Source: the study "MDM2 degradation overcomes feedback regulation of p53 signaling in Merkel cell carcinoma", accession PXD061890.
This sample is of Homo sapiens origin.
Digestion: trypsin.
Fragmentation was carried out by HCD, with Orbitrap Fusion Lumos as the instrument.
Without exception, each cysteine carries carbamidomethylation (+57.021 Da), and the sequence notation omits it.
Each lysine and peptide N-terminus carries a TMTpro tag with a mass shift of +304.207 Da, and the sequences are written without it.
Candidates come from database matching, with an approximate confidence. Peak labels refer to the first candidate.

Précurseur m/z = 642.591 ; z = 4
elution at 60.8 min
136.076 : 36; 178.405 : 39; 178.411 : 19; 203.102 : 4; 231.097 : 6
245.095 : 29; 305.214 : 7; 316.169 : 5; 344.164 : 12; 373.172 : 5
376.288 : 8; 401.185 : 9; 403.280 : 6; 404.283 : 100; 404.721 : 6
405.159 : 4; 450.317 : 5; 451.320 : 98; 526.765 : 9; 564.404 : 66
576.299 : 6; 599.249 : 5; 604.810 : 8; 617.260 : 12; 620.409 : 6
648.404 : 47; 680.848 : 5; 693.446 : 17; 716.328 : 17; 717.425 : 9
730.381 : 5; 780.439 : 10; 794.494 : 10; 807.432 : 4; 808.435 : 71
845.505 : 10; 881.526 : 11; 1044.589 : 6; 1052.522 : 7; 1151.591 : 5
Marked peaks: 451.320 (y1); 564.404 (y2); 693.446 (y3); 794.494 (y4); 881.526 (y5); 1044.589 (y6); 404.283 (b1); 648.404 (b3); 808.435 (b4); 1052.522 (b6); 1151.591 (b7); 376.288 (a1); 620.409 (a3); 780.439 (a4); 203.102 (int. TE-CO); 231.097 (int. TE); 245.095 (int. PM[Oxidation]); 344.164 (int. PM[Oxidation]V); 373.172 (int. VGSE); 401.185 (int. PM[Oxidation]VG); 405.159 (int. PFC); 617.260 (int. PM[Oxidation]VGSE); 136.076 (immonium Y); 305.214 (tag ion)
Peptide candidates:
1. VPFCPM[Oxidation]VGSEVYSTEIK [0.99]
Molecular formula: C103[13C]14H185N21[15N]4O34S2
Explained intensity: 79%
Protein: RuvB-like 1 (RUVBL1, Q9Y265)
Protein's organism: Homo sapiens
Observed mass: 2566.335 Da
Residues the ladder does not order: P2-F3, P5-M6, G8-V11